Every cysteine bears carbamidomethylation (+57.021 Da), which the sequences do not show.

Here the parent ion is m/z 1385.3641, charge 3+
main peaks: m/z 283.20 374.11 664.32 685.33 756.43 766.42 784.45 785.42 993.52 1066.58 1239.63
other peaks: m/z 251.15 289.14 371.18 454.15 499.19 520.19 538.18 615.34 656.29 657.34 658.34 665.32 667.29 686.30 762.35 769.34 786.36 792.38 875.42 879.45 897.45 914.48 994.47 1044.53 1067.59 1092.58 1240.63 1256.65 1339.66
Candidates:
1. LHTDAFVPGQPFELQFLVLENEYQVFVNSKPICQF 90%
Modifications: only the fixed ones | Molecular formula: C195H285N45O54S | Theoretical neutral mass: 4153.0659 Da | Error: +1.1 ppm | Cleavages seen: 14 of 34 | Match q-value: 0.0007
Fragment annotation:
mz,ion
784.45,b7
664.32,y5
685.33,b6
785.42,b7 13C
1066.58,b10
1239.63,y10
993.52,y8
756.43,a7
766.42,b7-H2O
792.38,y6
454.15,y3
657.34,a6
251.15,b2
665.32,y5 13C
686.30,b6 13C
667.29,b6-H2O
1067.59,b10 13C
1240.63,y10 13C
879.45,y7
538.18,b5
1092.58,y9
994.47,y8 13C
520.19,b5-H2O
656.29,b12(2+)
914.48,b16(2+)

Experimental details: Digestion was done with trypsin. Spectra were acquired by HCD fragmentation. MS2 resolution: low (0.5 m/z tolerance).